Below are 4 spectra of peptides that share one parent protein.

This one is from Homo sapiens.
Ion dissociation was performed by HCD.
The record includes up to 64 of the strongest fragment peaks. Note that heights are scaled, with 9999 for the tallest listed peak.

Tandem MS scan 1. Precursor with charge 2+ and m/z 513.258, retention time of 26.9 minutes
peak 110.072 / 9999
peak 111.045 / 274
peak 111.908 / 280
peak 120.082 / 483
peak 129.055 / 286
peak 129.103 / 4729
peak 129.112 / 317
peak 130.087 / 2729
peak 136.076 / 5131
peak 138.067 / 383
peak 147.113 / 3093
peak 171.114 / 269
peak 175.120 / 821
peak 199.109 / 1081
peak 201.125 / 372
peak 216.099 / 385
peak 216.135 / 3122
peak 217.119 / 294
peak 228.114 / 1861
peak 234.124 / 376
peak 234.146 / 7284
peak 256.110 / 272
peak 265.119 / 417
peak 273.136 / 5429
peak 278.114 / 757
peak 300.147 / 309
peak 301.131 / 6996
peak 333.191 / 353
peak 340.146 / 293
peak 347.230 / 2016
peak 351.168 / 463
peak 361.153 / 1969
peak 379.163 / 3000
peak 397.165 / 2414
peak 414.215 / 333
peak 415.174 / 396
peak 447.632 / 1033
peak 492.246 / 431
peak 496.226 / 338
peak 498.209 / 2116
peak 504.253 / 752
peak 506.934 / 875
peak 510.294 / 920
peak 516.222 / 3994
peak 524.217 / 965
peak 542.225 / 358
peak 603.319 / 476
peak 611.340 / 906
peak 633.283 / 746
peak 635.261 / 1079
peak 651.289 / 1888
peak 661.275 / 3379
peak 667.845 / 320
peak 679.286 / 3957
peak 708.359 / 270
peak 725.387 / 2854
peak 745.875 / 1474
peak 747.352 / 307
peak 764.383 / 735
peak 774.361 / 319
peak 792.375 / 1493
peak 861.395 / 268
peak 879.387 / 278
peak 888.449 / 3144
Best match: HYNTYISK (prob. 99%)
Marked peaks:
* 110.072 = H immonium
* 129.103 = y1-H2O
* 130.087 = y1-NH3
* 136.076 = Y immonium
* 147.113 = y1
* 201.125 = IS internal
* 216.099 = NT internal
* 216.135 = y2-H2O
* 217.119 = y2-NH3
* 234.146 = y2
* 265.119 = TY internal
* 273.136 = a2
* 278.114 = YN internal
* 301.131 = b2
* 340.146 = b5++
* 347.230 = y3
* 361.153 = YNT-H2O internal
* 379.163 = YNT internal
* 397.165 = b3-H2O
* 415.174 = b3
* 492.246 = NTYI internal
* 498.209 = b4-H2O
* 504.253 = precursor-H2O++
* 510.294 = y4
* 516.222 = b4
* 542.225 = YNTY internal
* 611.340 = y5
* 651.289 = a5
* 661.275 = b5-H2O
* 679.286 = b5
* 708.359 = y6-NH3
* 725.387 = y6
* 774.361 = b6-H2O
* 792.375 = b6
* 861.395 = b7-H2O
* 888.449 = y7

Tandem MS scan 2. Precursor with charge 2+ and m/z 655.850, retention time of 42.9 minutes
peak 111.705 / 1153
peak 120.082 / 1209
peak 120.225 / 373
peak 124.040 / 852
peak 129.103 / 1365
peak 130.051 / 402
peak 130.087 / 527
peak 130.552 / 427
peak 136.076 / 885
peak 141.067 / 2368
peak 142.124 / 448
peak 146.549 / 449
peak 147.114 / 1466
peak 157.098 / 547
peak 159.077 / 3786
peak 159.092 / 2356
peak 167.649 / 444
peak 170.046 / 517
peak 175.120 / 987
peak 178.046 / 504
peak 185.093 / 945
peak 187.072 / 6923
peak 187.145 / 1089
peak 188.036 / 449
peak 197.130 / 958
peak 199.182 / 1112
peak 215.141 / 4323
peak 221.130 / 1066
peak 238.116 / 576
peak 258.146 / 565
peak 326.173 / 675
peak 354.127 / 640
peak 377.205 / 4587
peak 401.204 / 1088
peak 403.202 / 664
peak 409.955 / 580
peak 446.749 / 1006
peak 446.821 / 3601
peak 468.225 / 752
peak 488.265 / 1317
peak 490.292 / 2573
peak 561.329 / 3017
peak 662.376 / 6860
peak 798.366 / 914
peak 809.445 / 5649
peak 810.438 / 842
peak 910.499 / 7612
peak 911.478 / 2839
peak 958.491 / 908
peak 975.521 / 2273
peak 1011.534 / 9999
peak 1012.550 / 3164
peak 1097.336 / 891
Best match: GEITTFTALTEK (prob. 99%)
Marked peaks:
* 120.082 = F immonium
* 129.103 = y1-H2O
* 130.087 = y1-NH3
* 147.114 = y1
* 159.077 = a2
* 187.072 = b2
* 187.145 = IT-CO internal
* 197.130 = IT-H2O internal
* 215.141 = IT internal
* 258.146 = y2-H2O
* 377.205 = y3
* 401.204 = b4
* 446.749 = y8-H2O++
* 490.292 = y4
* 561.329 = y5
* 662.376 = y6
* 809.445 = y7
* 910.499 = y8
* 1011.534 = y9

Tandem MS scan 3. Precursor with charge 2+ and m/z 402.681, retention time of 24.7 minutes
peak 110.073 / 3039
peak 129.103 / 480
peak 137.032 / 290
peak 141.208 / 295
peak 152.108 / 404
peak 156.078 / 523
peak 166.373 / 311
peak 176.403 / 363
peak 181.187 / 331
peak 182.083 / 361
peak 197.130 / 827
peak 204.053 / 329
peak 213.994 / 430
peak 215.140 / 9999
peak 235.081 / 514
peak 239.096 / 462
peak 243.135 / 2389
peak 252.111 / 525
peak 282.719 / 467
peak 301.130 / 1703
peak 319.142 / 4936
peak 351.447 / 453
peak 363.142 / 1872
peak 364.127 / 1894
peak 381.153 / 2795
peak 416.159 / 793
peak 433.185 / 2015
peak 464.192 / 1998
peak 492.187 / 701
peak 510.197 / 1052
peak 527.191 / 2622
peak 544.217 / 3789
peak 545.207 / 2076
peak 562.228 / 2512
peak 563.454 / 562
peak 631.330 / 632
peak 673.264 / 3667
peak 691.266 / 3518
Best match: LEENHY (prob. 99%)
Marked peaks:
* 110.073 = H immonium
* 182.083 = y1
* 215.140 = a2
* 243.135 = b2
* 252.111 = NH internal
* 301.130 = y2-H2O
* 319.142 = y2
* 363.142 = ENH-H2O internal
* 381.153 = ENH internal
* 416.159 = y3-NH3
* 433.185 = y3
* 510.197 = EENH internal
* 544.217 = y4-H2O
* 545.207 = y4-NH3
* 562.228 = y4
* 673.264 = y5-H2O
* 691.266 = y5

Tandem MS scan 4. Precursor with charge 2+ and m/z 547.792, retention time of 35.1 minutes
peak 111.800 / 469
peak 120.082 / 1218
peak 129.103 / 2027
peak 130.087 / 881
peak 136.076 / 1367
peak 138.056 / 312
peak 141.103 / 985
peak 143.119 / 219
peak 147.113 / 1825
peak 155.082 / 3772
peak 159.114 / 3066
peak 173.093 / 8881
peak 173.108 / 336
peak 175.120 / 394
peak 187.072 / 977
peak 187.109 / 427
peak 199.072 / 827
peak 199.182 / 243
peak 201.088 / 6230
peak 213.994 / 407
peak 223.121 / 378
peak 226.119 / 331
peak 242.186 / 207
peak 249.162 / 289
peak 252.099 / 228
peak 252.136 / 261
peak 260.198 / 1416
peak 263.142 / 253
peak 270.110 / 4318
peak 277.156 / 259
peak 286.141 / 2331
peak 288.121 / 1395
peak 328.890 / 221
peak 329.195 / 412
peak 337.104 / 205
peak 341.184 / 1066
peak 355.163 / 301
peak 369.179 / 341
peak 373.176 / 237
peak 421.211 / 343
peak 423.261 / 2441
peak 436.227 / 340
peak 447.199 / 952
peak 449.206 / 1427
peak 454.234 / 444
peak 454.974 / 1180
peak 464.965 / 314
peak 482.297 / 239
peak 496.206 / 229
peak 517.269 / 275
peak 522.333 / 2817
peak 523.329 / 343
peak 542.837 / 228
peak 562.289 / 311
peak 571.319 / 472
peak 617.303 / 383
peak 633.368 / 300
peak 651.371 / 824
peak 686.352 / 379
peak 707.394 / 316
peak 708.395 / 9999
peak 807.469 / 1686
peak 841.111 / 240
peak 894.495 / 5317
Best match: AESVGEVYIK (prob. 99%)
Marked peaks:
* 129.103 = y1-H2O
* 130.087 = y1-NH3
* 136.076 = Y immonium
* 147.113 = y1
* 159.114 = SV-CO internal
* 173.093 = a2
* 187.072 = GE internal
* 187.109 = SV internal
* 201.088 = b2
* 242.186 = y2-H2O
* 249.162 = YI-CO internal
* 260.198 = y2
* 263.142 = VY internal
* 270.110 = b3-H2O
* 277.156 = YI internal
* 286.141 = VGE internal
* 288.121 = b3
* 369.179 = b4-H2O
* 373.176 = ESVG internal
* 423.261 = y3
* 449.206 = GEVY internal
* 522.333 = y4
* 633.368 = y5-H2O
* 651.371 = y5
* 708.395 = y6
* 807.469 = y7
* 894.495 = y8

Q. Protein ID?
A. Fibroblast growth factor 1 (FGF1, P05230).

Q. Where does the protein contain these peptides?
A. GEITTFTALTEK (4-15), AESVGEVYIK (63-72), LEENHY (104-109), HYNTYISK (108-115).

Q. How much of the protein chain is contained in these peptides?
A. The coverage comes to 34 of 155 residues, or 22%.